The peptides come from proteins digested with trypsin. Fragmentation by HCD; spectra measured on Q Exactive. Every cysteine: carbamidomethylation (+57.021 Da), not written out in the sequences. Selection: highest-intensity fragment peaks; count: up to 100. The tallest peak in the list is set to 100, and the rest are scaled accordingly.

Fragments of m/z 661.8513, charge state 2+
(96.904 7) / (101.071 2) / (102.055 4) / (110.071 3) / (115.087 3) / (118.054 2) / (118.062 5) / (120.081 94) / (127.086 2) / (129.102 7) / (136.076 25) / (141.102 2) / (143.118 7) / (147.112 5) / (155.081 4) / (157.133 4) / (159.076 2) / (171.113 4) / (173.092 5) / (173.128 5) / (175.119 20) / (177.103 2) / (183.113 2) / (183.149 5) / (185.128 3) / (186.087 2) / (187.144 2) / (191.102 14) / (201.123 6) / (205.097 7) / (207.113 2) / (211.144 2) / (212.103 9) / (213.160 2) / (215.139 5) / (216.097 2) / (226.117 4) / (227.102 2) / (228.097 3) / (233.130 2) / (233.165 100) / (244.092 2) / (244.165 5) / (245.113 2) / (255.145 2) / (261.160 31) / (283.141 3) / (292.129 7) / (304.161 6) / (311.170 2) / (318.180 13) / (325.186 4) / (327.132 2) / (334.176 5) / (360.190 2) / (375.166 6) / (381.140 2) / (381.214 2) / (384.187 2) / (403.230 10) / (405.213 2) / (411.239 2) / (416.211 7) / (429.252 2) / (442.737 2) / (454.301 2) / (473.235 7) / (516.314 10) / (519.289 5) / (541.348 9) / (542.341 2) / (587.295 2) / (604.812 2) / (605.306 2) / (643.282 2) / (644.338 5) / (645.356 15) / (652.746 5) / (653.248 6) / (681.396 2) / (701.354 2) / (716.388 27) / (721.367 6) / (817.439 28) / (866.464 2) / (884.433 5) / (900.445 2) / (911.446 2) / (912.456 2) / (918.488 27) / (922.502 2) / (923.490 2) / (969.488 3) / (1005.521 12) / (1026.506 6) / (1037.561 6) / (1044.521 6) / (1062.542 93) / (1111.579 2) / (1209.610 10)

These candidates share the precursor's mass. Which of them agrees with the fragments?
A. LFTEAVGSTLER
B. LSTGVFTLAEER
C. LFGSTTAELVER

Result: C, LFGSTTAELVER.

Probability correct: 99%
Interpreted peaks:
233.165  a2+
120.081  Imm-F
1062.542  y10+
261.160  b2+
817.439  y7+
918.488  y8+
716.388  y6+
175.119  y1+
645.356  y5+
318.180  b3+
1005.521  y9+
403.230  y3+
1209.610  y11+
516.314  y4+
205.097  int FG
292.129  int FGS
304.161  y2+
173.092  int TA
155.081  int TA-H2O
102.055  Imm-E
213.160  int LV
405.213  b4+
177.103  int FG-CO
605.306  y11++